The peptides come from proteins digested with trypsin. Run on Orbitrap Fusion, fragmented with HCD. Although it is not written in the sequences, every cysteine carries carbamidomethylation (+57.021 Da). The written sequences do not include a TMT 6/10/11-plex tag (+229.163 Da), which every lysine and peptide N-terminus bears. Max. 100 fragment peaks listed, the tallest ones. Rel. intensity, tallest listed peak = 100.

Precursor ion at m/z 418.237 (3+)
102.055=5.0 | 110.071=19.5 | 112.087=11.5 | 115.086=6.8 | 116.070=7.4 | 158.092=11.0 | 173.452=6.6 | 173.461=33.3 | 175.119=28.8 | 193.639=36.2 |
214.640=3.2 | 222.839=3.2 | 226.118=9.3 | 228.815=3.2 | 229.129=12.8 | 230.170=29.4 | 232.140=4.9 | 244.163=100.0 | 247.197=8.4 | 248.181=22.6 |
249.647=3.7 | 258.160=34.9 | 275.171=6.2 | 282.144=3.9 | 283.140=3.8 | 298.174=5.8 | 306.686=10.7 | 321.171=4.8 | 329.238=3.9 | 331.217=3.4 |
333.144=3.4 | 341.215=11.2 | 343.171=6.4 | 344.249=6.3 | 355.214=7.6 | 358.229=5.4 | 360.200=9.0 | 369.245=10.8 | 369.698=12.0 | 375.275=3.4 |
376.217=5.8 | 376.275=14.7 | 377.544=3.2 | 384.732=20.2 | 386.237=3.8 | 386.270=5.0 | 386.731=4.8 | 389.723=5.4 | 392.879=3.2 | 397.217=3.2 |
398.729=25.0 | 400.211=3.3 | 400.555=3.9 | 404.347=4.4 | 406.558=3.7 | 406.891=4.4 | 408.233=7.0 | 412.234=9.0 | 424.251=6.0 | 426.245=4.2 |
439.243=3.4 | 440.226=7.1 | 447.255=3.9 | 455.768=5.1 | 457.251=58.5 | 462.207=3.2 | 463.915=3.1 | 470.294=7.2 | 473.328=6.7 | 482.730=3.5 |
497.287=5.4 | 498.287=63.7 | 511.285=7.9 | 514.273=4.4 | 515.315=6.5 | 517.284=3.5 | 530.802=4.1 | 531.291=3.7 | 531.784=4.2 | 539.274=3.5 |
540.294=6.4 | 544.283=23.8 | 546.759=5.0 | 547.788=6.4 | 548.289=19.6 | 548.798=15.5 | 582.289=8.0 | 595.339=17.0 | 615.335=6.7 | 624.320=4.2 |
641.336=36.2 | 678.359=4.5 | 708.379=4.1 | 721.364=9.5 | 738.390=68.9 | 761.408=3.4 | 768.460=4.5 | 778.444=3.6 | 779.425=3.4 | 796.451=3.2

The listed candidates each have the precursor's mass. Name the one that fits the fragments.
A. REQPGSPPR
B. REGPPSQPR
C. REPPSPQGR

C.

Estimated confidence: secure, 99%
Matched peaks:
m/z 175.12: y1
m/z 232.14: y2
m/z 360.20: y3
m/z 457.25: y4
m/z 229.13: y4²⁺
m/z 544.28: y5
m/z 641.34: y6
m/z 321.17: y6²⁺
m/z 738.39: y7
m/z 369.70: y7²⁺
m/z 386.27: b1
m/z 193.64: b1²⁺
m/z 515.32: b2
m/z 258.16: b2²⁺
m/z 306.69: b3²⁺
m/z 355.21: b4²⁺
m/z 796.45: b5
m/z 398.73: b5²⁺
m/z 447.26: b6²⁺
m/z 511.29: b7²⁺
m/z 158.09: y1-NH3
m/z 343.17: y3-NH3
m/z 439.24: y4-H2O
m/z 440.23: y4-NH3
m/z 721.36: y7-NH3
m/z 498.29: b2-NH3
m/z 249.65: b2-NH3²⁺
m/z 595.34: b3-NH3
m/z 298.17: b3-NH3²⁺
m/z 778.44: b5-H2O
m/z 779.43: b5-NH3
m/z 389.72: b5-H2O²⁺
m/z 768.46: a5
m/z 412.23: parent-H2O³⁺
m/z 226.12: int PQ
m/z 282.14: int PPS
m/z 283.14: int PQG
m/z 102.06: immonium E
m/z 112.09: immonium R-NH3
m/z 230.17: cleaved tag